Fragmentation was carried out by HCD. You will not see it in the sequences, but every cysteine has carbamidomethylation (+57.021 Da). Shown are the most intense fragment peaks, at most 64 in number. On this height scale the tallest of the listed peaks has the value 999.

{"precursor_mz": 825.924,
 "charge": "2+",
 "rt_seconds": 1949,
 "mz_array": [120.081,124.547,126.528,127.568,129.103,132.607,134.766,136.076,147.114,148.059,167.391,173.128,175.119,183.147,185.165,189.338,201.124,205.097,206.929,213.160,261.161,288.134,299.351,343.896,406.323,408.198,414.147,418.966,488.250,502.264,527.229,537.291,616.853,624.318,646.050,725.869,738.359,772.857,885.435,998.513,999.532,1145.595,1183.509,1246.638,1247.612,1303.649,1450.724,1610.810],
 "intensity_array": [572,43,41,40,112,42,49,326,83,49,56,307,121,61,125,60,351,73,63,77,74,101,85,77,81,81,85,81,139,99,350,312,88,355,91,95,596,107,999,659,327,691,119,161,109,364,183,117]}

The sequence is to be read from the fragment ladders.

The neutral mass is 1649.833 Da for the 2+ precursor at m/z 825.924.

y ladder from the C-terminus, baseline water + proton = 19.018:
y1 175.119: +156.101 = R
y ion 537.291: +362.172 = a gap of unknown composition
y ion 624.318: +87.027 = S
y ion 738.359: +114.041 = N
y ion 885.435: +147.076 = F
y ion 998.513: +113.078 = L/I
y ion 1145.595: +147.082 = F
y ion 1246.638: +101.043 = T
y ion 1303.649: +57.011 = G
y ion 1450.724: +147.075 = F
Remaining mass between the last y ion and MH+: 200.12 = a mass that would fit L/I + S, or T + V

Combined: (200.12 Da)FGTFLFNS(362.172 Da)R. These steps give only the mass of each gap. I and L are not distinguished.

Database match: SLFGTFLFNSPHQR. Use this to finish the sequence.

The gap of 200.12 is SL, calculated 200.116.
The gap of 362.172 is PHQ, calculated 362.170.
The peptide's calculated mass is 1649.831 Da.

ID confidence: 99%
Peak annotations:
120.081: immonium F
173.128: a2
175.119: y1
201.124: b2
205.097: internal-FG
261.161: internal-LF
488.250: b5-18
537.291: y4
624.318: y5
725.869: y12^2
738.359: y6
885.435: y7
998.513: y8
1145.595: y9
1246.638: y10
1303.649: y11
1450.724: y12